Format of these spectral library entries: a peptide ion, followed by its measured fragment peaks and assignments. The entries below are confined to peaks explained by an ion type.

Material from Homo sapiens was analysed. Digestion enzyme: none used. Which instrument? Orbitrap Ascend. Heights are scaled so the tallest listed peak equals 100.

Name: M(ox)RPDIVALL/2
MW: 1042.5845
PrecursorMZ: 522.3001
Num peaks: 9
132.102 5 y1
245.186 9 y2
304.141 7 b2
364.692 5 b6++
516.225 5 b4
629.310 21 b5
728.378 23 b6
799.414 100 b7
912.499 16 b8
Confidence in the match: 99%

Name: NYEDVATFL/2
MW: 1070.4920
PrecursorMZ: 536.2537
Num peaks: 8
120.081 100 imm F
132.102 9 y1
136.076 36 imm Y
279.171 18 y2
522.183 10 b4
621.249 8 b5
692.289 5 b6
775.327 11 b7-H2O
Confidence in the match: 99%

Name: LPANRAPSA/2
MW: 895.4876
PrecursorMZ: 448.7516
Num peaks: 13
141.102 2 int(PA-CO)
169.097 2 int(PA)
183.149 4 a2
211.144 2 b2
274.140 4 y3
510.278 4 int(PANRA)
597.308 2 y6-H2O
607.331 3 int(PANRAP)
615.321 10 y6
686.358 39 y7
765.399 4 y8-H2O
783.410 100 y8
896.499 8 p
Confidence in the match: 99%

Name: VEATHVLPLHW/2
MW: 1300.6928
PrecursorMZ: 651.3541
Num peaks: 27
110.071 54 imm H
159.092 12 imm W
201.124 8 a2
205.098 6 y1
229.119 12 b2
239.115 4 int(TH)
251.150 5 int(LH)
300.155 5 b3
302.133 18 int(EAT)
324.145 5 y2-H2O
342.156 23 y2
348.204 6 int(PLH)
510.269 7 a5
520.254 5 b5-H2O
537.297 8 y9++
538.262 9 b5
552.292 25 y4
637.330 27 b6
642.348 5 p-H2O++
665.378 12 y5
750.414 33 b7
764.450 9 y6
901.499 15 y7
960.552 34 b9
1002.556 12 y8
1097.610 18 b10
1301.699 100 p
Confidence in the match: 99%